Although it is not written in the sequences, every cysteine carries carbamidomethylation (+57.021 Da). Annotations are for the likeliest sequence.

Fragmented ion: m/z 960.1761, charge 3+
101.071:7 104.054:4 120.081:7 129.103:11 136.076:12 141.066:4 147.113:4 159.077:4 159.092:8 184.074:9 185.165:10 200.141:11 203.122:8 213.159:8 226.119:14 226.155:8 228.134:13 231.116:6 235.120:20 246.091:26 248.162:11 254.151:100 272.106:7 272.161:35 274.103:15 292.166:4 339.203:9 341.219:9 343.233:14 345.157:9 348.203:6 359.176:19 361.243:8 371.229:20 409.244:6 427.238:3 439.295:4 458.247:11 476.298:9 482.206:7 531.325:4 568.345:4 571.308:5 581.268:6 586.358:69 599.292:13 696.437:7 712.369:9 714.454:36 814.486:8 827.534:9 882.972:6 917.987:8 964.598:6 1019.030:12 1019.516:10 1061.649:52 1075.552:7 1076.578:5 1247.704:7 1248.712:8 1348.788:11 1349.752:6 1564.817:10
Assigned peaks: b3-H2O 254.151, y5 586.358, y9 1061.649, y6 714.454, b3 272.161, int. MN 246.091, b4 371.229, int. PH 235.120, int. MNL 359.176, int. SDA 274.103, y3-H2O 343.233, int. PQ 226.119, b6-NH3 599.292, int. NL 228.134, y18(2+) 1019.030, y2 248.162, int. IVMN 458.247, int. NL-CO 200.141, y1-H2O 129.103, y11 1348.788, y13 1564.817, int. IV-CO 185.165, b7-NH3 712.369, int. PHIK 476.298, int. NLL 341.219, y7 827.534, int. VMN 345.157, int. PQI 339.203, y16(2+) 917.987, int. VM-CO 203.122, int. KP 226.155, y10 13C 1248.712, Imm-W 159.092, y3 361.243, int. IV 213.159, y6-H2O 696.437, y19(2+) 1075.552, Imm-Q 101.071, y10 1247.704, int. VM 231.116, int. PHI 348.203, y8 964.598, b2-H2O 141.066, Imm-M 104.054, y1 147.113, b2 159.077, y9(2+) 531.325, y5-H2O 568.345
Call: GTIVMNLLSDAAQSETWPHIKPQITK 0.99
PTMs: none; Molecular formula: C128H208N34O39S; Theoretical neutral mass: 2877.5059 Da; Share of listed intensity explained: 87%; Bonds covered: 17 of 25; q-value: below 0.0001; Protein: Ketol-acid reductoisomerase, mitochondrial (ilv-2, P38674); Order not fixed by the main ion series: G1-T2, M5-L7, S9-D10, A11-Q13, S14-E15, P22-Q23

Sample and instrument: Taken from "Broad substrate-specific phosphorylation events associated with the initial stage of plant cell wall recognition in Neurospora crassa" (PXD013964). Species: Neurospora crassa. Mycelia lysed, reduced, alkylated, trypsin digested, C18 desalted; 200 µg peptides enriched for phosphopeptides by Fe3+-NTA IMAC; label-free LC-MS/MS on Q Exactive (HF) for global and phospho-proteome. Proteolytic enzyme: trypsin.